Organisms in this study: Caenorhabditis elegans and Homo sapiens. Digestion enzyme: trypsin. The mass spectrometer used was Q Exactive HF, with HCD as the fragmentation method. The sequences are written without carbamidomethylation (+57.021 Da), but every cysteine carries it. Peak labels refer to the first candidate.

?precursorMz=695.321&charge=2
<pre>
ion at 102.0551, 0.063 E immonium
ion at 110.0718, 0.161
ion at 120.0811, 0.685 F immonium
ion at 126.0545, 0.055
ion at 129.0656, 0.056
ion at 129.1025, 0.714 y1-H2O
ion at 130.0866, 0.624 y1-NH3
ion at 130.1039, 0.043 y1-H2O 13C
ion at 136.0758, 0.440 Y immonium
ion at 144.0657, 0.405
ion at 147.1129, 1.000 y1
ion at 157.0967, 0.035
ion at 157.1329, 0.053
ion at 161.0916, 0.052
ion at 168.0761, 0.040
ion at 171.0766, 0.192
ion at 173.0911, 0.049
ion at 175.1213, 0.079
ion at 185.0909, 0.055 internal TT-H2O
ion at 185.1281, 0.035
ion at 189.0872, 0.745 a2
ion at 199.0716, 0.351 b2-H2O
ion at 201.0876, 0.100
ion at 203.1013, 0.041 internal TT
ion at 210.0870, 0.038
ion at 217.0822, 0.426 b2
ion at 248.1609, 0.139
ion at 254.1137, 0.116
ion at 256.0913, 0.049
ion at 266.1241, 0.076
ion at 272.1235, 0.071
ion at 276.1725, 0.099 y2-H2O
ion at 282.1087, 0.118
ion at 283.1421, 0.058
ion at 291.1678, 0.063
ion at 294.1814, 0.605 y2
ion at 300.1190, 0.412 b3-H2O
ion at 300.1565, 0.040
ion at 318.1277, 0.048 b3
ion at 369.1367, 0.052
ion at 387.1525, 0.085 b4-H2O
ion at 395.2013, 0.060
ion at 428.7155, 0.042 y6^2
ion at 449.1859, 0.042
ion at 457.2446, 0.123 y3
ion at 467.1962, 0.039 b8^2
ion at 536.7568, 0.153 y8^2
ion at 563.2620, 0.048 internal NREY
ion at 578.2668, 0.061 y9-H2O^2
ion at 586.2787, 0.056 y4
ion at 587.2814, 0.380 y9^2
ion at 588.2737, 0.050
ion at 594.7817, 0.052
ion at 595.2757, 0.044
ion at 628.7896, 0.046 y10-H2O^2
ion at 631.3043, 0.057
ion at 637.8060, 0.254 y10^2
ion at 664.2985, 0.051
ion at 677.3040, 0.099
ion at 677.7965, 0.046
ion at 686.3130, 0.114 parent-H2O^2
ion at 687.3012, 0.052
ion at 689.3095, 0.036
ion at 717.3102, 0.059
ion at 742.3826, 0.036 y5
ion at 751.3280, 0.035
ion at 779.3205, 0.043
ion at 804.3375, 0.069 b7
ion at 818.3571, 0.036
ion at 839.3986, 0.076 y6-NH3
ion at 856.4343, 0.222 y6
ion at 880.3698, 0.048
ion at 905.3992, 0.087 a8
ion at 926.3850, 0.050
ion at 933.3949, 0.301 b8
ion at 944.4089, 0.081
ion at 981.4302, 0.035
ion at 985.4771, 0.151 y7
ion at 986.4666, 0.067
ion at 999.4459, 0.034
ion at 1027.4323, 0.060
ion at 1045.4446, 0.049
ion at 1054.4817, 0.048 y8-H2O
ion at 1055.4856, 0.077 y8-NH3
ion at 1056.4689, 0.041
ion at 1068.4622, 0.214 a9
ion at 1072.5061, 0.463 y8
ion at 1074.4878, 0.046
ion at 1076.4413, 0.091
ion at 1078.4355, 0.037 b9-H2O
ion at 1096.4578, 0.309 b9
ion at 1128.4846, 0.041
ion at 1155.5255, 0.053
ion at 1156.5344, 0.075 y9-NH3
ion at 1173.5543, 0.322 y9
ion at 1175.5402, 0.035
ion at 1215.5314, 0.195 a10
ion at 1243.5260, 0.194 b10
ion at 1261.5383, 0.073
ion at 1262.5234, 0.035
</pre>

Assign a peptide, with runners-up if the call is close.
1) DTTSENREYFK: secure

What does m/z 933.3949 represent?
m/z 933.3949 is labelled b8, which refers to the first 8 residues (DTTSENRE), charge 1+.

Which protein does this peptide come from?
Intermediate filament protein ifa-2 (mua-6, O02365, Caenorhabditis elegans), residues 265 to 275; the same sequence is also encoded elsewhere (other genes: 1).

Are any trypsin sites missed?
1 altogether: after R7.

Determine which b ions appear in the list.
b2, b3, b7, b8, b9 and b10.